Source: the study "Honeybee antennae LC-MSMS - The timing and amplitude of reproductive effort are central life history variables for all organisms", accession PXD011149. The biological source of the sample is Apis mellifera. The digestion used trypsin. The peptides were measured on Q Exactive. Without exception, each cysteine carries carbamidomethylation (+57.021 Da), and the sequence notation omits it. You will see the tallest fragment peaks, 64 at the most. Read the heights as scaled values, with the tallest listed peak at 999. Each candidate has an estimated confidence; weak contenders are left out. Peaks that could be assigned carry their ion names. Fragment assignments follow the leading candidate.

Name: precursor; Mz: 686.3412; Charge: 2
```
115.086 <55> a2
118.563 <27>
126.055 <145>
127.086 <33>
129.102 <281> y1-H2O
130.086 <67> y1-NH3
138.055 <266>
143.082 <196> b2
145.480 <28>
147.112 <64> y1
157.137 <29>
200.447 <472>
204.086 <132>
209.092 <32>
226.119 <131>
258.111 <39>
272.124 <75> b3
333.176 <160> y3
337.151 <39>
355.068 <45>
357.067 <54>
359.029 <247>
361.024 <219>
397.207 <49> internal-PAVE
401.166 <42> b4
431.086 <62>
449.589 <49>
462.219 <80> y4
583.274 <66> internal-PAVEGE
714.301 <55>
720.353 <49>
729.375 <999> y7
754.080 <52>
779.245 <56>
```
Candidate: AAEENKPAVEGEK 99%
Chemical formula: C57H94N16O23
Mass error: +0.1 ppm
Share of listed intensity explained: 49%
Backbone bonds with an ion: 7 of 12
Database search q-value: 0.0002
Protein: Neurofilament heavy polypeptide (LOC725960, A0A7M7FZR7)
Protein positions: 309-321
Organism: Apis mellifera
Observed mass: 1370.668 Da